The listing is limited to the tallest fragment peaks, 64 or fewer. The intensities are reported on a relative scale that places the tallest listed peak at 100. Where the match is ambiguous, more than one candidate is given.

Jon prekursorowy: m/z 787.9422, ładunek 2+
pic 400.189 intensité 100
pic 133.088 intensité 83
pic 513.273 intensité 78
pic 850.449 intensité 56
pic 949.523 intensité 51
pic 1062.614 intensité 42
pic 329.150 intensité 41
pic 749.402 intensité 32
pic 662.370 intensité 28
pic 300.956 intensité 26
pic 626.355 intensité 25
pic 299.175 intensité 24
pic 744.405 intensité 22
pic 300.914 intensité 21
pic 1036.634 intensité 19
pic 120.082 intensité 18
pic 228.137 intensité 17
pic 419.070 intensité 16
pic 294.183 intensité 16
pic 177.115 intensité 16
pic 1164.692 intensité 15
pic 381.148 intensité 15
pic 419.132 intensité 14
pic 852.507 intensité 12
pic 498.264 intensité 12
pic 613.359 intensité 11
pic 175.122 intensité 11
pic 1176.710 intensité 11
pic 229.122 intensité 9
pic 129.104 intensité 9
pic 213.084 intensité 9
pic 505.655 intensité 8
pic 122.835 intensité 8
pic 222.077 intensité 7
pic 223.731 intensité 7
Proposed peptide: [Carbamyl]-GLDALLVTSPYNLR (high, 90%)
PTMs: carbamylation on the N-terminus; Precursor error: +14.9 ppm; Intensity explained: 55%; Cleavages seen: 8 of 13; Order not shown by the fragments: G1-D3, P10-L13
Ion assignments: y1+ (175.122), internal NL (228.137), internal LD (229.122), b3+ (329.150), b4+ (400.189), b5+ (513.273), b6+ (626.355), y5+ (662.370), y6+ (749.402), y7+ (850.449), y8+ (949.523), y9+ (1062.614)

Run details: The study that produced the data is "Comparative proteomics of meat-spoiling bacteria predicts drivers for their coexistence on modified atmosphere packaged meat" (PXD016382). Conditions of this sample: material: bacterial cells; medium: meat simulation medium; time: exponential growth phase. The proteins had been digested by trypsin. Spectra from Q Exactive HF-X, fragmentation method HCD.